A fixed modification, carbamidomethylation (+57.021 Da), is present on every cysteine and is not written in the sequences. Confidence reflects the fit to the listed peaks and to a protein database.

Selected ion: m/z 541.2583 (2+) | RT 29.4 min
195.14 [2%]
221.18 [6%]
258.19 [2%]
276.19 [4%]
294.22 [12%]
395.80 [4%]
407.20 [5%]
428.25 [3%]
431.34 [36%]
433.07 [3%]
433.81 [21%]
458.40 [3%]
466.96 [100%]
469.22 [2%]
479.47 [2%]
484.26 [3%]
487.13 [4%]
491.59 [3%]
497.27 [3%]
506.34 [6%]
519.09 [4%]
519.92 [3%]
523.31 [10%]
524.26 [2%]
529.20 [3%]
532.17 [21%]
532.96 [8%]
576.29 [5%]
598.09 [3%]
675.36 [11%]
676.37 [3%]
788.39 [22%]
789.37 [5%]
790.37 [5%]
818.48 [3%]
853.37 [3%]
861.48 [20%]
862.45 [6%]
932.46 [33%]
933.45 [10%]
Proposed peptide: HGVPGQVDAAM
Probability: 0.99
Close rivals: none in contention
Mods: none; Calculated mass: 1080.5022 Da; Precursor error: -0.2 ppm; Bond coverage: 7 of 10; Observed mass: 1080.502 Da; Peptide ends: one end was not made by the enzyme
Peak annotations: 221.18 is y2; 407.20 is y4; 506.34 is y5; 788.39 is y8; 195.14 is b2; 294.22 is b3; 576.29 is b6; 675.36 is b7; 790.37 is b8; 861.48 is b9; 431.34 is b9 2+; 932.46 is b10; 466.96 is b10 2+; 276.19 is b3-H2O; 532.17 is p-H2O 2+; 676.37 is b7 13C; 789.37 is y8 13C; 862.45 is b9 13C; 933.45 is b10 13C

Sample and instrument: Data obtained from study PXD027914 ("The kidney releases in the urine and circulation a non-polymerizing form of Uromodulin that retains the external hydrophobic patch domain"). Species of origin: Homo sapiens. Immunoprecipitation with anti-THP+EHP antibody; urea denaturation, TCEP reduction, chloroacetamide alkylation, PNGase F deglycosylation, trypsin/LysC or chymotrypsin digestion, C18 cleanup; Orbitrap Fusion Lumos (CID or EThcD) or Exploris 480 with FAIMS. Sample conditions: method: Orbitrap Fusion Lumos, chymotrypsin digest, CID. Enzymatic digestion was performed using chymotrypsin. The spectra were recorded with CID fragmentation. Fragments were measured at unit resolution, so match them within 0.5 m/z.